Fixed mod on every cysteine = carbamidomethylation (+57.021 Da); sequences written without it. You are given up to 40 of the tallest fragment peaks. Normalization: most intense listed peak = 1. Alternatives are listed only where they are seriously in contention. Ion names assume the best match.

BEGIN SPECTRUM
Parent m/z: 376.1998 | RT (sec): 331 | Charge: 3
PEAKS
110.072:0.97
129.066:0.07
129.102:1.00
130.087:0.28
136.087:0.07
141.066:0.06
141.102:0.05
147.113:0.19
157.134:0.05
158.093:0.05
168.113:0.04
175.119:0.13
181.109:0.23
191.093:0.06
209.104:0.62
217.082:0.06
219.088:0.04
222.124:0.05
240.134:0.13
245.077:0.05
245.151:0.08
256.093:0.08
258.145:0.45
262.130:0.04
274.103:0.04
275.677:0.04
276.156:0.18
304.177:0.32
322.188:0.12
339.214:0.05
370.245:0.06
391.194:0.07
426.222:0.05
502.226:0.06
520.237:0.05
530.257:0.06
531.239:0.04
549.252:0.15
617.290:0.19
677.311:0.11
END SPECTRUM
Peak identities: y1 +K 147.11; y2 +E 276.16; y5 +GTD 549.25; y7 +GA 677.31; b2 +HA 209.10; b3 +L 322.19; b9^2 426.22; y1-H2O 129.10; y1-NH3 130.09; y2-H2O 258.15; y5-H2O 531.24; b2-H2O 191.09; b3-H2O 304.18; b5-H2O^2 245.15; a2 181.11; internal-GA 129.07; internal-TD 217.08; internal-DE 245.08; internal-GTD-H2O 256.09; internal-GTD 274.10; internal-ALKG 370.25; immonium H 110.07
Call: HALKGAGTDEK (0.99)
Molecular formula: C47H79N15O17; Theoretical neutral mass: 1125.5778 Da; Error: -0.2 ppm; Matched intensity: 81%; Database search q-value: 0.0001; Protein's organism: Mus musculus; Neutral mass: 1125.578 Da

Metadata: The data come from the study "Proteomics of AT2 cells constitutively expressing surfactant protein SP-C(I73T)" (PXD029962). Sample: Mus musculus. Sample conditions: strain: C57BL/6J; material: isolated lung alveolar type 2 cells; genotype: Sftpc I73T knock-in with Emc3 deletion in AT2 cells (I73T/CreERT;Emc3 flox/flox). Proteins were subjected to digestion with trypsin. The measurements used Q Exactive HF as the mass spectrometer and HCD for fragmentation.